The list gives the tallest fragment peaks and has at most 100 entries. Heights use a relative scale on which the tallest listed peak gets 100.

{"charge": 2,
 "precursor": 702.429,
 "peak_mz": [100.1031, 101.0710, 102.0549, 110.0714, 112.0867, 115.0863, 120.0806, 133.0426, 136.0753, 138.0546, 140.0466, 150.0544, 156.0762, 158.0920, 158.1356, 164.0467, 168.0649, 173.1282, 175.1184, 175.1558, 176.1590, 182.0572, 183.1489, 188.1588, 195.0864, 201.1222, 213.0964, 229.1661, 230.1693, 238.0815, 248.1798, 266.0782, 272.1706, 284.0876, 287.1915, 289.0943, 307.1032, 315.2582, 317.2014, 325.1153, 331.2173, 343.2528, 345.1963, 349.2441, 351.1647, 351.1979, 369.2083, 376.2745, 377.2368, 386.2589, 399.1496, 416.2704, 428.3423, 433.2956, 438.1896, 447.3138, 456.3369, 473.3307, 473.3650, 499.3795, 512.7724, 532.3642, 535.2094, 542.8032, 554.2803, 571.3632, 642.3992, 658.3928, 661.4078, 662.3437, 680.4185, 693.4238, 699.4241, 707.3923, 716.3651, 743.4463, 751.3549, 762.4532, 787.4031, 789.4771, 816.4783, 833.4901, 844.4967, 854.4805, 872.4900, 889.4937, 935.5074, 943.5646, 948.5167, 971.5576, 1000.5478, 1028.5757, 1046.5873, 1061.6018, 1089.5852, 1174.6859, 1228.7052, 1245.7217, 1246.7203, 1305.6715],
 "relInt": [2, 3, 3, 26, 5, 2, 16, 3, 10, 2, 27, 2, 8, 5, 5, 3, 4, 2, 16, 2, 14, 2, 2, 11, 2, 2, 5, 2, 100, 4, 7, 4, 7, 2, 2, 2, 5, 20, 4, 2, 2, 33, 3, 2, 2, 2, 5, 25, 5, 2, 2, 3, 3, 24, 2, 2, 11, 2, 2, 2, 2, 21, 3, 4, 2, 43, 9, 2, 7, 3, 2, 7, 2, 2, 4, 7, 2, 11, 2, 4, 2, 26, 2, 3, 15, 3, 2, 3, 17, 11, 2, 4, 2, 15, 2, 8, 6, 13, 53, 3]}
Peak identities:
y1 376.2745
y2 433.2956
y3 532.3642
y4 661.4078
y5 762.4532
y6 833.4901
y7 948.5167
y8 1061.6018
b1 343.2528
b2 456.3369
b3 571.3632
b4 642.3992
b5 743.4463
b6 872.4900
b7 971.5576
b8 1028.5757
y2-NH3 416.2704
b6-H2O 854.4805
a1 315.2582
a2 428.3423
a6 844.4967
a7 943.5646
parent-H2O 2+ 693.4238
imm. E 102.0549
tag ion 230.1693
Shortlist:
- [+229.1629]-LLDATEVGK[+229.1629] (high, 99%)
Modifications: a TMT 6/10/11-plex tag on the N-terminus and a TMT 6/10/11-plex tag on K9; Theoretical neutral mass: 1402.8437 Da; Explained intensity: 53%; Cleavages seen: 8 of 8; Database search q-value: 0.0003; Protein: Small integral membrane protein 12 (NEMVEDRAFT_v1g236781, A7RZM5); Residues: 60-68; Species: Nematostella vectensis; Order taken from the database: none

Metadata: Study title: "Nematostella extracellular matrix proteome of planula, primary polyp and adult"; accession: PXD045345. Taxon: Nematostella vectensis. Sample conditions: material: decellularized mesoglea (extracellular matrix). Proteins were digested with trypsin. These spectra were measured on Q Exactive.